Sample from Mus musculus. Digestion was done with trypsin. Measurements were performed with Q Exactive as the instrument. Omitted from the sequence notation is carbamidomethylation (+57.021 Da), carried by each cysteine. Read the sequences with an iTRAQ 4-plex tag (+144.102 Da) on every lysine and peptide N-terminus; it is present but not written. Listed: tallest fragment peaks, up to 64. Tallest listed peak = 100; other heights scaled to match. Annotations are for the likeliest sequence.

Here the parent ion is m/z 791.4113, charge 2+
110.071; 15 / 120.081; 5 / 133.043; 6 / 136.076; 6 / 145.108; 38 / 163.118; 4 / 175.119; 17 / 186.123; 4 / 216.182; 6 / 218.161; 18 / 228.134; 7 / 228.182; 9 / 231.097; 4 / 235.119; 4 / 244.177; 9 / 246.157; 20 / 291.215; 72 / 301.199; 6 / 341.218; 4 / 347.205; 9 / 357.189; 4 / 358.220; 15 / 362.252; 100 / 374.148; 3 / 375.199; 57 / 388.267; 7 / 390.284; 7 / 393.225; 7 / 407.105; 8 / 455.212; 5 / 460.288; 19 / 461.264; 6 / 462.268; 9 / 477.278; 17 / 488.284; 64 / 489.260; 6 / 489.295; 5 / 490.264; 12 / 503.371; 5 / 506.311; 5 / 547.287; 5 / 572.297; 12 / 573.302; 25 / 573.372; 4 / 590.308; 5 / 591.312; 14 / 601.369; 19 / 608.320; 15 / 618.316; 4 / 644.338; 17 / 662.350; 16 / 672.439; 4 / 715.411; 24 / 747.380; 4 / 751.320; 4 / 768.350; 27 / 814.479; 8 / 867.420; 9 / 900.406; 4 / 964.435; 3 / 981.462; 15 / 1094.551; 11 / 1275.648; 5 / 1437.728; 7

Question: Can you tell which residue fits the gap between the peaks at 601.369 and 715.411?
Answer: The residue mass of asparagine (N) is 114.043, which matches the gap of 114.042.

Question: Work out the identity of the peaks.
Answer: y1 at 291.215; y2 at 362.252; y3 at 477.278; y4 at 608.320; y5 at 768.350; y6 at 867.420; y7 at 981.462; y8 at 1094.551; b1 at 246.157; b2 at 375.199; b3 at 488.284; b4 at 601.369; b5 at 715.411; b6 at 814.479; y4-H2O at 590.308; y5-NH3 at 751.320; y7-NH3 at 964.435; b2-H2O at 357.189; a1 at 218.161; a2 at 347.205; a3 at 460.288; a4 at 573.372; LN internal at 228.134; LLN internal at 341.218; NVC internal at 374.148; CMD internal at 407.105; imm(C(cam)) at 133.043; intact tag at 145.108

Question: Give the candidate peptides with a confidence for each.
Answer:
1. TELLNVCMDAK | 99%

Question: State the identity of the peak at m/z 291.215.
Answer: For m/z 291.215, the assignment is y1: the last residue (K), charge 1+.

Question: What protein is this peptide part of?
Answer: Folate receptor alpha (Folr1, P35846), residues 29 to 39.